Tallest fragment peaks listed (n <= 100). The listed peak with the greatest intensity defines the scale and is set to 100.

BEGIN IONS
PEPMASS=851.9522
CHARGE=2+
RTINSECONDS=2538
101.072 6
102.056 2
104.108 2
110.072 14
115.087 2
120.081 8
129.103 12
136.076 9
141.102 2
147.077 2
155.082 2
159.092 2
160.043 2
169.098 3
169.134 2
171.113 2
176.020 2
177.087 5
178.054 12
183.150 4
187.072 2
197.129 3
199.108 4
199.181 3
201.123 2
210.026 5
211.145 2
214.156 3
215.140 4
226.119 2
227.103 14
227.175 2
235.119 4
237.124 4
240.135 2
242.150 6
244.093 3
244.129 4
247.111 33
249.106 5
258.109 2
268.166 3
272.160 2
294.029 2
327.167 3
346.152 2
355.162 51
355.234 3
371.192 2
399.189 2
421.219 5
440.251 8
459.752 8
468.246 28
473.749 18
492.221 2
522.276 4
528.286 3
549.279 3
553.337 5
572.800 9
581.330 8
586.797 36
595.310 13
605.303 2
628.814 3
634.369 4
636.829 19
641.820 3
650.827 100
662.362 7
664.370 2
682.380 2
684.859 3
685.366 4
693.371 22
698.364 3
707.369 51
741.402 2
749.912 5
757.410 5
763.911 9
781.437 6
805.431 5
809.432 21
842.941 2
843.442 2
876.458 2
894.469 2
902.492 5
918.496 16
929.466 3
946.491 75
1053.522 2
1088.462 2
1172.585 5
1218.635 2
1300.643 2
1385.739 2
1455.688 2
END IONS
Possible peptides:
1. TYRQLFHPEQLITG (confidence 99%)
Modifications: none
Theoretical neutral mass: 1701.8839 Da
Share of listed intensity explained: 74%
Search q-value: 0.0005
Residues the ladder does not order: T1-R3, T13-G14
Identified fragments: 101.07 is immonium Q; 102.06 is immonium E; 110.07 is immonium H; 120.08 is immonium F; 136.08 is immonium Y; 177.09 is y2; 197.13 is IT-H2O internal; 199.11 is PE-CO internal; 199.18 is LI-CO internal; 214.16 is QL-CO internal; 215.14 is IT internal; 227.10 is PE internal; 227.18 is LI internal; 235.12 is HP internal; 237.12 is a2; 242.15 is QL internal; 247.11 is b2-H2O; 258.11 is EQ internal; 272.16 is y3-H2O; 355.16 is PEQ internal; 355.23 is QLI internal; 371.19 is EQL internal; 421.22 is b3; 468.25 is PEQL internal; 473.75 is b7++; 492.22 is HPEQ internal; 522.28 is b8++; 549.28 is b4; 581.33 is PEQLI internal; 586.80 is b9++; 634.37 is a5; 641.82 is b10-H2O++; 650.83 is b10++; 662.36 is b5; 682.38 is PEQLIT internal; 698.36 is b11-H2O++; 707.37 is b11++; 757.41 is y7; 763.91 is b12++; 781.44 is a6; 805.43 is b13-H2O++; 809.43 is b6; 842.94 is p-H2O++; 843.44 is p-NH3++; 876.46 is y8-H2O; 894.47 is y8; 918.50 is a7; 929.47 is b7-NH3; 946.49 is b7; 1172.59 is b9; 1300.64 is b10

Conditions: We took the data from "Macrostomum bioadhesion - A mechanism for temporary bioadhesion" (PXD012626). Sample species: Macrostomum lignano. The protease used was Lys-N. Instrument = Q Exactive; fragmentation = HCD.